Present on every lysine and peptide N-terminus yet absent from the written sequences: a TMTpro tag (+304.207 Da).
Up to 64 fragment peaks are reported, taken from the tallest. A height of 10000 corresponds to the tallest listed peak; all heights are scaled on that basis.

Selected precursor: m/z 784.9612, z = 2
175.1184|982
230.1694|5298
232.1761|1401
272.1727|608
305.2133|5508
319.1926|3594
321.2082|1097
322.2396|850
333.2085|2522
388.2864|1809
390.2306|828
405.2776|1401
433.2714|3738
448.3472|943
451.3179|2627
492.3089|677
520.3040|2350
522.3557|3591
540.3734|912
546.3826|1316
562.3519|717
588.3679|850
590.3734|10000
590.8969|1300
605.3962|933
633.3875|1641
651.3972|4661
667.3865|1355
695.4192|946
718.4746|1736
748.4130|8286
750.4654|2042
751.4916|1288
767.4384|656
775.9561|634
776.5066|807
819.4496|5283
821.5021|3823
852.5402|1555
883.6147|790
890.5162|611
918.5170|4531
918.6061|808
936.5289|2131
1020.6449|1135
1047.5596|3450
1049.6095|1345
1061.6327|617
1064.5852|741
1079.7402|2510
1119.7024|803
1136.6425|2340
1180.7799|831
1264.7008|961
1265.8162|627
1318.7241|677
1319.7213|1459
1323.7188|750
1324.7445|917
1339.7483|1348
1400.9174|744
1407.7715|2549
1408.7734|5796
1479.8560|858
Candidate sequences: {"QSLDAVEKA": "firm, 99%"}
Elemental formula: C56[13C]14H119N13[15N]4O22 | Theoretical neutral mass: 1567.9067 Da | Precursor error: +0.8 ppm | Matched intensity: 46% | Protein: Carnitine O-palmitoyltransferase 1, liver isoform (Cpt1a, P97742) | Organism: Mus musculus | Neutral mass: 1567.908 Da | Specificity: one end was not made by the enzyme
Explained peaks:
* 305.2133 = tag ion
* 405.2776 = a1
* 433.2714 = b1
* 492.3089 = a2
* 520.3040 = b2
* 522.3557 = y2
* 562.3519 = int(EK)
* 605.3962 = a3
* 633.3875 = b3
* 651.3972 = y3
* 748.4130 = b4
* 750.4654 = y4
* 775.9561 = precursor-H2O++
* 819.4496 = b5
* 821.5021 = y5
* 918.5170 = b6
* 936.5289 = y6
* 1047.5596 = b7
* 1049.6095 = y7
* 1136.6425 = y8
* 1479.8560 = b8

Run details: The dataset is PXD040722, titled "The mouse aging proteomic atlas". Organism(s): Mus musculus. Digestion protease: trypsin. The measurements were made on Orbitrap Fusion Lumos.